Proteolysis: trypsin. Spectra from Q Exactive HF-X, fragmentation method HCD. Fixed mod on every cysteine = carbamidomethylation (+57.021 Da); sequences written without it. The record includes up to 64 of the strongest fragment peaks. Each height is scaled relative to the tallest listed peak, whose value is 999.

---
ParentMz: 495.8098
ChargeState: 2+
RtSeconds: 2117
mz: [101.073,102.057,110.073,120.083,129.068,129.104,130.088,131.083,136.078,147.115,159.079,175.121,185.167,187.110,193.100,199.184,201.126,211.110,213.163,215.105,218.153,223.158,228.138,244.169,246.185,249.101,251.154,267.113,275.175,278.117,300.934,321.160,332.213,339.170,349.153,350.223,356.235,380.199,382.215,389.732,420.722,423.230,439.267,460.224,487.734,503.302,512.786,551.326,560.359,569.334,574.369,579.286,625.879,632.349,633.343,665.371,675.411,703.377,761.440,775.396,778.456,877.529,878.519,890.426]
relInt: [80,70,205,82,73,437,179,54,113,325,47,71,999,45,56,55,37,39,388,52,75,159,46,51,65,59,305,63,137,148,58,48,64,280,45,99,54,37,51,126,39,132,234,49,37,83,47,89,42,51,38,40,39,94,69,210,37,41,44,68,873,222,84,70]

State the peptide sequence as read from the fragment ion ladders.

Precursor m/z = 495.8098, charge = 2+, neutral mass = 989.605 Da.

With water plus a proton (19.018) as the starting point, the y ladder from the C-terminus reads:
y1 147.115: +128.097 = K
y3 423.230: +276.115 = a gap that could be E + F
y4 551.326: +128.096 = K
y5 665.371: +114.045 = N
y6 778.456: +113.085 = L/I
y7 877.529: +99.073 = V
From the end of the y ladder to the whole peptide (MH+): 113.08 = L/I

Combined: LVLNK{276.115}K. These steps give only the mass of each gap. Any L could be I.

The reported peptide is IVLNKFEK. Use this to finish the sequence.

FE accounts for the 276.115 gap (calc. 276.111).
Peptide mass: 989.591 Da (calculated).

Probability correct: 99%
Peak labels: Imm-E at 102.057 | Imm-F at 120.083 | y1-H2O at 129.104 | y1-NH3 at 130.088 | y1 at 147.115 | a2 at 185.167 | b2 at 213.163 | int(LN) at 228.138 | int(LNK) at 356.235 | y6++ at 389.732 | y3 at 423.230 | y7++ at 439.267 | int(LNKF) at 503.302 | y4 at 551.326 | y5 at 665.371 | y6 at 778.456 | y7 at 877.529